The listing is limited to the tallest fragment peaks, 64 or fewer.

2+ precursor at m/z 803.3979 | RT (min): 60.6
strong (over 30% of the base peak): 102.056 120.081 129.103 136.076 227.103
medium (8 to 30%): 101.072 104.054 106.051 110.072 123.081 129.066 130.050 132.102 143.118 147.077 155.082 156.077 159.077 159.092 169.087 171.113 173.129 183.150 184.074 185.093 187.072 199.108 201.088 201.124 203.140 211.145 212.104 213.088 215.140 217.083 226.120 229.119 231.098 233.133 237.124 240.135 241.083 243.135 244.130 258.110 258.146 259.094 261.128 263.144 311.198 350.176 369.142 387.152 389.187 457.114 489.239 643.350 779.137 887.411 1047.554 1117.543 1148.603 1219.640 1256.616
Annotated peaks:
101.072	Imm-Q
102.056	a1
104.054	Imm-M
203.140	y2
231.098	a2
241.083	b2-H2O
259.094	b2
350.176	y3
369.142	b3-H2O
387.152	b3
1047.554	y9
1148.603	y10
1219.640	y11
1256.616	b11
Best candidate: EEQATGLEREIM[Oxidation]IA - fairly confident
Modified residues: oxidation on M12
Molecular formula: C66H112N18O26S
Calculated mass: 1604.7716 Da
Cleavages seen: 6 of 13
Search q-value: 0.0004
Neutral mass: 1604.781 Da
Order not fixed by the main ion series: G6-I11, I13-A14

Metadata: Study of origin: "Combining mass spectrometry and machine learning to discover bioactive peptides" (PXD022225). The sample was obtained from Mus musculus. Conditions of this sample: material: brain; strain: C57BL/KS; genotype: Lepr db/+; health: lean control; time: age 15 weeks. Protease digestion: not performed. Which fragmentation method? HCD.